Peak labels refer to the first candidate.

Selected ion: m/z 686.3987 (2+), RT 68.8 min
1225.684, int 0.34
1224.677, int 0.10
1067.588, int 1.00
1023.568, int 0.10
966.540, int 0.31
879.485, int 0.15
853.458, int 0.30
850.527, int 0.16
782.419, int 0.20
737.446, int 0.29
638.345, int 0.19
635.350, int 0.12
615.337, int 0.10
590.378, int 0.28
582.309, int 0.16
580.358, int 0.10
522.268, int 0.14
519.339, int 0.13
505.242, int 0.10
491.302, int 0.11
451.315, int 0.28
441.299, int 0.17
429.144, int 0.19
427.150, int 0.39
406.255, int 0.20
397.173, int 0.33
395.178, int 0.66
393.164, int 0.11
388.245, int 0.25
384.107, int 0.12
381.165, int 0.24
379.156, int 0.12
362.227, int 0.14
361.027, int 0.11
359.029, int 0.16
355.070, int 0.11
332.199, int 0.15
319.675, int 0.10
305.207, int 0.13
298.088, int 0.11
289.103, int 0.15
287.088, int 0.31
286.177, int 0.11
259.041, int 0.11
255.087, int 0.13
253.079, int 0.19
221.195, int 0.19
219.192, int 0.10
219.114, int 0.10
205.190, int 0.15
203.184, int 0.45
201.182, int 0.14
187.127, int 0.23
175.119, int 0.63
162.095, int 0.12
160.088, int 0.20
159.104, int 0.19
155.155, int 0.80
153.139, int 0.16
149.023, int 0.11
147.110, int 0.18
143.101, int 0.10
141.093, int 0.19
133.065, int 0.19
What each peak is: 175.119 is y1, 332.199 is int(LAF), 406.255 is b1, 505.242 is y4-NH3, 519.339 is b2, 522.268 is y4, 590.378 is b3, 635.350 is y5, 737.446 is b4, 782.419 is y6, 850.527 is b5, 853.458 is y7, 966.540 is y8
Ranked matches:
- [+304.2054]-TLAFLFAER - high
Modifications: an iTRAQ 8-plex tag on the N-terminus; Formula: C58[13C]7H102N15[15N]O16; Mass error: -2.7 ppm; Order not fixed by the main ion series: F6-E8

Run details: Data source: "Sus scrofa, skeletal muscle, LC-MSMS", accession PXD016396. The sample is from Sus scrofa domesticus. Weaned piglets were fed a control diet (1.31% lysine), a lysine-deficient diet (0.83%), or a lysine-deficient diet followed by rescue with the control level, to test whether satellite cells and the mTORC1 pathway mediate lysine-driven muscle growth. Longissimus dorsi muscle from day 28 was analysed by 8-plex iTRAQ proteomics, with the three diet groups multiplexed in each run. Sample conditions: run type: fraction series; strain: Duroc x Landrace x Large White crossbred; material: longissimus dorsi skeletal muscle; multiplexed diets: control (1.31% lysine), lysine deficiency (0.83% lysine), lysine rescue, pooled reference; fraction: 14. For digestion, trypsin was used. Acquisition: HCD on Orbitrap Fusion.